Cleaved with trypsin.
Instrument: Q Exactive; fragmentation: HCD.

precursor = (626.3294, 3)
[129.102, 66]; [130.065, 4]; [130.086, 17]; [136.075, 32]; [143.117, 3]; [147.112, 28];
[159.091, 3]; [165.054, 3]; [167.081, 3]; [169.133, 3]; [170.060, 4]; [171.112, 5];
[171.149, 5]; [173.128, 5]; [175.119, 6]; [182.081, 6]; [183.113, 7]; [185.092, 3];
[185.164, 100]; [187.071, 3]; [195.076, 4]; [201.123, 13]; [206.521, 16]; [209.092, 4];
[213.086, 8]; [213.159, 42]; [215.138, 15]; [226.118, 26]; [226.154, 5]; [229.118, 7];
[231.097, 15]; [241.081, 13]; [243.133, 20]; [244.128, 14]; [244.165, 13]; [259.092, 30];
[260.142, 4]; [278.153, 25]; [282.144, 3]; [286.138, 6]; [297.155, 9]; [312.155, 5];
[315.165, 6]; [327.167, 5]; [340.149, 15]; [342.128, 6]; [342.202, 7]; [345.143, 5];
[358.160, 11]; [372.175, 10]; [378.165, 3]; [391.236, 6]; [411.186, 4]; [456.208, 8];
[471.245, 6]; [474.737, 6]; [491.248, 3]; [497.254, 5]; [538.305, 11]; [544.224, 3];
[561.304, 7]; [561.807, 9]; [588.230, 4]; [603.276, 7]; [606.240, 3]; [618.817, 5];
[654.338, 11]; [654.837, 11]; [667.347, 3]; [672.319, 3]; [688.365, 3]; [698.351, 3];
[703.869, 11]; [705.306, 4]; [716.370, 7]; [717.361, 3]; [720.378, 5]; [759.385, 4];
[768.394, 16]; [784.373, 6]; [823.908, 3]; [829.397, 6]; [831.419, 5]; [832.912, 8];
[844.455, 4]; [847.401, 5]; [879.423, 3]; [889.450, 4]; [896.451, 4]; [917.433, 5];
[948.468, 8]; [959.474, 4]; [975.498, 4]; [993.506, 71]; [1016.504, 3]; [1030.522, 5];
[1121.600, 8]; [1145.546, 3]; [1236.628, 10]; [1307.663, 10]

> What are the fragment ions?
147.112 [y1], 278.153 [y2], 391.236 [y3], 538.305 [y4], 667.347 [y5], 768.394 [y6], 896.451 [y7], 993.506 [y8], 497.254 [y8(2+)], 1121.600 [y9], 561.304 [y9(2+)], 1236.628 [y10], 618.817 [y10(2+)], 1307.663 [y11], 654.338 [y11(2+)], 703.869 [y12(2+)], 832.912 [y14(2+)], 889.450 [y15(2+)], 213.159 [b2], 342.202 [b3], 471.245 [b4], 129.102 [y1-18], 130.086 [y1-17], 260.142 [y2-18], 879.423 [y7-17], 975.498 [y8-18], 759.385 [y13-18(2+)], 823.908 [y14-18(2+)], 185.164 [a2], 143.117 [internal-VA-28], 171.112 [internal-VA], 187.071 [internal-AD], 201.123 [internal-EV-28], 213.086 [internal-TE-18], 215.138 [internal-LE-28], 226.118 [internal-PQ], 226.154 [internal-KP], 229.118 [internal-EV], 231.097 [internal-TE], 241.081 [internal-EE-18], 243.133 [internal-LE], 244.128 [internal-DK], 259.092 [internal-EE], 286.138 [internal-VAD], 315.165 [internal-ADK], 327.167 [internal-PQT], 340.149 [internal-EEV-18], 358.160 [internal-EEV], 372.175 [internal-LEE], 378.165 [internal-TEF], 456.208 [internal-PQTE], 491.248 [internal-TEFL], 603.276 [internal-PQTEF], 561.807 [y9(2+) isotope], 654.837 [y11(2+) isotope]

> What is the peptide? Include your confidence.
VLEEVADKPQTEFLMK, probability 99%

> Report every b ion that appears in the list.
b2, b3 and b4.

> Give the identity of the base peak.
Peak at m/z 185.164, assigned a2: the first 2 residues (VL), charge 1+, minus CO.

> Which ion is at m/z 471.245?
m/z 471.245 is assigned as b4, that is, the first 4 residues (VLEE), charge 1+.